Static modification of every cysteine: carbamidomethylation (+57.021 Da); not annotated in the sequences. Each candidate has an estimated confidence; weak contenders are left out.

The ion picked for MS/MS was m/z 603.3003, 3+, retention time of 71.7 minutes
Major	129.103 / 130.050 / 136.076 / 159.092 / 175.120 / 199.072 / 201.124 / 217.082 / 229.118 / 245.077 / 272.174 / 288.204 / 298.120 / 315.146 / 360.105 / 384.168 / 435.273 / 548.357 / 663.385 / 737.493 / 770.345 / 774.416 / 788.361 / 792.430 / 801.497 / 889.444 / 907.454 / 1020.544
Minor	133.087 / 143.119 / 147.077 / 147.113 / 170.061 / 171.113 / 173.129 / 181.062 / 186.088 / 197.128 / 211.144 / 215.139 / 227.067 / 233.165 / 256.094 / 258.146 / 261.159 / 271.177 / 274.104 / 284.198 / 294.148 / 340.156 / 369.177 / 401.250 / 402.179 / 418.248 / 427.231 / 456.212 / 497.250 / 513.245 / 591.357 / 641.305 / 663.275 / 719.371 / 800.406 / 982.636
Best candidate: WQSIGSELDEDLFIR
P(correct): 99%
Other contenders: none
Mods: none
Calculated monoisotopic mass: 1806.8788 Da
Precursor error: +0.1 ppm
Backbone bonds with an ion: 10 of 14
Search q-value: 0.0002
Measured neutral mass: 1806.879 Da
Order not fixed by the main ion series: W1-Q2, I4-E7
Peak identities:
143.119 → int IG-CO
159.092 → immonium W
171.113 → int IG
173.129 → int SI-CO
175.120 → y1
199.072 → int SE-H2O
201.124 → int SI
217.082 → int SE
227.067 → int DE-H2O
229.118 → int LD
233.165 → int LF-CO
245.077 → int DE
256.094 → int GSE-H2O
258.146 → int SIG
261.159 → int LF
271.177 → y2-NH3
274.104 → int GSE
288.204 → y2
298.120 → b2-NH3
315.146 → b2
360.105 → int DED
384.168 → b3-H2O
402.179 → b3
418.248 → y3-NH3
435.273 → y3
497.250 → b4-H2O
548.357 → y4
641.305 → b6-H2O
663.385 → y5
770.345 → b7-H2O
774.416 → y6-H2O
788.361 → b7
792.430 → y6
889.444 → y7-H2O
907.454 → y7
1020.544 → y8

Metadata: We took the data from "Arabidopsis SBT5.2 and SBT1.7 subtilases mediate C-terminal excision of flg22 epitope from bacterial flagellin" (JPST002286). The peptides come from proteins digested with trypsin. The fragmentation method was HCD, and the measurements were made on Q Exactive.